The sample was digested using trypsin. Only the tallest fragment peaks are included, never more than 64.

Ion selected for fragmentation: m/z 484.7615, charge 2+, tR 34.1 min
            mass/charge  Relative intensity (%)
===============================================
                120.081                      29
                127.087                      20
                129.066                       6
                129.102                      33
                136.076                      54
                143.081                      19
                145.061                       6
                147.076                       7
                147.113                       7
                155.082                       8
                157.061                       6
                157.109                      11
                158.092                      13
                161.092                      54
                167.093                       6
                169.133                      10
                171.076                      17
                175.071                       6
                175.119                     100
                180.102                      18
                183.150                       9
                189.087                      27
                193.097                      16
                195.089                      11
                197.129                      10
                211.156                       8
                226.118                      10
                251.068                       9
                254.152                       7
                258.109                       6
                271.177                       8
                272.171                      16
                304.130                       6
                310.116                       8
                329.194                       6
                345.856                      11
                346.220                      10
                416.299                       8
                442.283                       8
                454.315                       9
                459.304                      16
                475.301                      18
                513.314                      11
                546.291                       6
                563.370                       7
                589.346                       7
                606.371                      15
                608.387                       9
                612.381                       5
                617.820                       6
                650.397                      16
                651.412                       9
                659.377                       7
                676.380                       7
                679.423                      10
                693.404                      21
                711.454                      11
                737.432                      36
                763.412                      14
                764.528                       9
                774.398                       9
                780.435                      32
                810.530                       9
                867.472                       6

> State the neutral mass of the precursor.
In daltons, 967.508, from (m/z − 1.00728) × 2.

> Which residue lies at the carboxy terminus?
Residue: arginine (R).

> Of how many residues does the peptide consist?
A total of 8 residues.

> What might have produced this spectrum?
1) TSSSFLK[+43.0058]R: strong, 90%

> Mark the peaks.
120.081 is immonium F, 147.076 is SS-CO internal, 157.061 is SS-H2O internal, 157.109 is y1-H2O, 158.092 is y1-NH3, 161.092 is a2, 171.076 is b2-H2O, 175.071 is SS internal, 175.119 is y1, 189.087 is b2, 258.109 is b3-H2O, 329.194 is y2-NH3, 346.220 is y2, 459.304 is y3, 589.346 is y4-NH3, 606.371 is y4, 676.380 is y5-NH3, 693.404 is y5, 763.412 is y6-NH3, 780.435 is y6, 867.472 is y7